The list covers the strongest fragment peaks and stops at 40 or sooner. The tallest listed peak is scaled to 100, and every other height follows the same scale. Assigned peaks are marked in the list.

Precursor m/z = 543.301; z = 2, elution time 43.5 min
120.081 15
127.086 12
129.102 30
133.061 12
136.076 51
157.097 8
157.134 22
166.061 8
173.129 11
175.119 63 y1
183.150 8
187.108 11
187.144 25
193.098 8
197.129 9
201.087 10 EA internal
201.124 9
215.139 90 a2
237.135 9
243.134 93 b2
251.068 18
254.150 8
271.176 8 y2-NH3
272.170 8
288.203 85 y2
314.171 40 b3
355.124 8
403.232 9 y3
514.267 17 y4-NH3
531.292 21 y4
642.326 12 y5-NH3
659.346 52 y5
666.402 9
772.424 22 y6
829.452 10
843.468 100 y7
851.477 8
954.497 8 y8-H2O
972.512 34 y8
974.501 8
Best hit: IEAIQQDLR
How sure: 99%
PTMs: none
Chemical formula: C46H80N14O16
Calculated mass: 1084.5877 Da
Intensity explained: 67%
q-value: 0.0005
Protein match: GAF domain-containing protein (GCM10007049_28420, A0A918Q707)
Position in protein: 433-441
Species: Echinicola pacifica
Order taken from the database: none

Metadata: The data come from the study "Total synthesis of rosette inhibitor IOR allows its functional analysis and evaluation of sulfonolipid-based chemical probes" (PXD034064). Photoaffinity probe (7.5 µM) labelling with UV crosslinking, then click chemistry to biotin-TAMRA. Streptavidin enrichment with on-bead trypsin/Lys-C digestion, or in-gel digestion. Nano-LC on a 50 cm C18 column, DDA on Q Exactive Plus/HF. Protein cleavage by trypsin.